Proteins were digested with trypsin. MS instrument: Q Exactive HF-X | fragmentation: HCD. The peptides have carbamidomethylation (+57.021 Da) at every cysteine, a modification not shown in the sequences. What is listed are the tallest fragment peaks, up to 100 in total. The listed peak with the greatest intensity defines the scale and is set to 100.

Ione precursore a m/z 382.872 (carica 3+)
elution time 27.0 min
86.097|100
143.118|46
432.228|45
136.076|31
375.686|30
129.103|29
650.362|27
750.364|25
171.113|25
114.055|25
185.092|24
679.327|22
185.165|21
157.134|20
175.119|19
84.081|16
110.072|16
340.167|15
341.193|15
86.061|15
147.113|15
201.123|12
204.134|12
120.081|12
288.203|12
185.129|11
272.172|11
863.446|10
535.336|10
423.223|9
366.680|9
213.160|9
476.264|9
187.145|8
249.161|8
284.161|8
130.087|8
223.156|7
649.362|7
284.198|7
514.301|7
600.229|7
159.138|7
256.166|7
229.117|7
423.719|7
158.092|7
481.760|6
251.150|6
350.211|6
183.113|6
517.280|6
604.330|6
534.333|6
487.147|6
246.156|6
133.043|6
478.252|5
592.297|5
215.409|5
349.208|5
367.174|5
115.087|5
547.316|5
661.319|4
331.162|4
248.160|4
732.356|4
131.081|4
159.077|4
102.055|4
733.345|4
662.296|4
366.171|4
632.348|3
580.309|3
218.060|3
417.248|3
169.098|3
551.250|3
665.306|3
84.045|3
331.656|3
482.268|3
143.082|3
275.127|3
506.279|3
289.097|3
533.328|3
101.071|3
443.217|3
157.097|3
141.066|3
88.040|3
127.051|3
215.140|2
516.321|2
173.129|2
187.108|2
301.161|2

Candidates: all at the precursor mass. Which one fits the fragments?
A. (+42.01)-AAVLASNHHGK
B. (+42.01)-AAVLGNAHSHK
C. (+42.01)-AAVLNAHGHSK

Result: A, (+42.01)-AAVLASNHHGK. In terms of matched b and y ions, the counts are 16 for A, 10 for B and 10 for C.

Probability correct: 0.99
Peak identities:
- 84.081: Imm-K-17
- 86.061: a1
- 86.097: Imm-L/I
- 110.072: Imm-H
- 114.055: b1
- 129.103: y1-18
- 130.087: y1-17
- 131.081: int. AS-28
- 141.066: int. AS-18
- 143.118: int. AV-28
- 147.113: y1
- 157.097: a2
- 157.134: int. LA-28
- 159.077: int. AS
- 171.113: int. AV
- 185.092: b2
- 185.129: int. LA
- 185.165: int. VL-28
- 187.108: y2-17
- 204.134: y2
- 213.160: int. VL
- 256.166: a3
- 275.127: int. HH
- 284.161: b3
- 284.198: int. AVL
- 331.162: y6-18(2+)
- 331.656: y6-17(2+)
- 340.167: y6(2+)
- 341.193: y3
- 366.680: y7-18(2+)
- 367.174: y7-17(2+)
- 375.686: y7(2+)
- 423.223: y8-18(2+)
- 423.719: y8-17(2+)
- 432.228: y8(2+)
- 478.252: y4
- 481.760: y9(2+)
- 517.280: y10(2+)
- 592.297: y5
- 661.319: y6-18
- 662.296: y6-17
- 679.327: y6
- 732.356: y7-18
- 750.364: y7
- 863.446: y8